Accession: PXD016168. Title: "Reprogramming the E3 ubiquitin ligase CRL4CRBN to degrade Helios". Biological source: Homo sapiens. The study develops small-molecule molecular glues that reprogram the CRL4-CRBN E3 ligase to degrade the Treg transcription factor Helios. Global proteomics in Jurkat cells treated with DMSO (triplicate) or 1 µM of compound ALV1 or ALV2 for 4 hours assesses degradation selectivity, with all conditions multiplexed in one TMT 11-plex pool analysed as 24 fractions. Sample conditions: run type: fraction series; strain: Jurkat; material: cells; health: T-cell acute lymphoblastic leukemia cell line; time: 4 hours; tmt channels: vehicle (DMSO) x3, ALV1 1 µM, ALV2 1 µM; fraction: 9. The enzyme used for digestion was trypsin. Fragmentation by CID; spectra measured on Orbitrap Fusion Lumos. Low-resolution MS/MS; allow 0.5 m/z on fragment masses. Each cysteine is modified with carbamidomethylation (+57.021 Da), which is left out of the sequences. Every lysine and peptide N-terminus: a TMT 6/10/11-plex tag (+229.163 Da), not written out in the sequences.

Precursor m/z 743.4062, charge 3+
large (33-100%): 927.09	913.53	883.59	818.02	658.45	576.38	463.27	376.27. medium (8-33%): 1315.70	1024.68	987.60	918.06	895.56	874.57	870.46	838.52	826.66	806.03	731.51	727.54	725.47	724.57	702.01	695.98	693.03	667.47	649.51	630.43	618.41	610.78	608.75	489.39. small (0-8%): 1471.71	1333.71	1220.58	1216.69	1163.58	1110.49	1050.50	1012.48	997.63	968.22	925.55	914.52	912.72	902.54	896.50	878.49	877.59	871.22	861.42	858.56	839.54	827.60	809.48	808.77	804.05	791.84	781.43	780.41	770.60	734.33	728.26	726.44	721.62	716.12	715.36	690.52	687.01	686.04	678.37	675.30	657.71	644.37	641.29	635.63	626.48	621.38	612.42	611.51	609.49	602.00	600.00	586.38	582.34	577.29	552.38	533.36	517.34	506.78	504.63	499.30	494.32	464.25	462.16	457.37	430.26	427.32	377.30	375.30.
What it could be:
#1 TVSLLDENN(deam)VSSYLSK | 55%
#2 TVSLLDEN(deam)NVSSYLSK | 45%
Protein match: DNA-dependent protein kinase catalytic subunit (PRKDC, P78527)
Species: Homo sapiens
Measured neutral mass: 2227.197 Da
Fragment assignments under the best match: 658.45 (b(10)²⁺); 463.27 (y(2)); 927.09 (b(15)²⁺); 818.02 (b(13)-H2O²⁺); 376.27 (y(1)); 883.59 (b(14)²⁺); 913.53 (y(6)); 576.38 (y(3)); 702.01 (b(11)²⁺); 895.56 (y(6)-H2O); 826.66 (y(5) or b(13)²⁺); 489.39 (a(3)); 630.43 (b(4)); 918.06 (b(15)-H2O²⁺); 693.03 (b(11)-H2O²⁺); 649.51 (b(10)-H2O²⁺); 987.60 (b(7)); 608.75 (b(9)²⁺); 874.57 (b(14)-H2O²⁺); 1315.70 (b(10)); 858.56 (b(6)); 1216.69 (b(9)); 577.29 (y(3) isotope); 430.26 (b(2)); 914.52 (y(6) isotope); 621.38 (y(9)²⁺); 686.04 (y(10)²⁺); 464.25 (y(2) isotope); 809.48 (y(5)-NH3); 499.30 (b(3)-H2O); 1471.71 (b(12)-H2O); 517.34 (b(3)); 377.30 (y(1) isotope)